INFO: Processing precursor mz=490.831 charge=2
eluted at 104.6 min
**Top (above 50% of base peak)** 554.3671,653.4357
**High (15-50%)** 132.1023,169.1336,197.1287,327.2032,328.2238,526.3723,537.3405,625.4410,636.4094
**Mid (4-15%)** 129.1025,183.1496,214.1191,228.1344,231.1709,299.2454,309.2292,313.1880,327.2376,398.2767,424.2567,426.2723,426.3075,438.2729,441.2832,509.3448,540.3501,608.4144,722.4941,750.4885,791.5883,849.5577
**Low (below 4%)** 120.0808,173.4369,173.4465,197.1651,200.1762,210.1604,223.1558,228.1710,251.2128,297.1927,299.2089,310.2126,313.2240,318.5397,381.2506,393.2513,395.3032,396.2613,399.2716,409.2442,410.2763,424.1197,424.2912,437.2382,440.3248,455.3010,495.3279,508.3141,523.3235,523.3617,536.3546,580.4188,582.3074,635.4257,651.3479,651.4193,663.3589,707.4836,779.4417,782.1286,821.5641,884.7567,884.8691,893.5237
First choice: KVVNIVPVI - confident
Elemental formula: C47H85N11O11
Intensity explained: 81%
Bond coverage: 7 of 8
Organism: Homo sapiens
Observed mass: 979.647 Da
Order not shown by the fragments: K1-V2
What each peak is:
y1: 132.1023
y2: 231.1709
y3: 328.2238
b2: 228.1710
b3: 327.2376
b4: 441.2832
b5: 554.3671
b6: 653.4357
b7: 750.4885
b8: 849.5577
b2-H2O: 210.1604
b3-H2O: 309.2292
b3-NH3: 310.2126
b4-NH3: 424.2567
b5-H2O: 536.3546
b5-NH3: 537.3405
b6-H2O: 635.4257
b6-NH3: 636.4094
a2: 200.1762
a3: 299.2454
a5: 526.3723
a6: 625.4410
a7: 722.4941
a8: 821.5641
internal VP-CO: 169.1336
internal VP: 197.1287
internal VN: 214.1191
internal NI: 228.1344
internal VVN: 313.1880
internal VNI: 327.2032
internal VVNI: 426.2723

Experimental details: The sample was sourced from Homo sapiens. No protease was added before measurement. Instrument of acquisition: Orbitrap Fusion.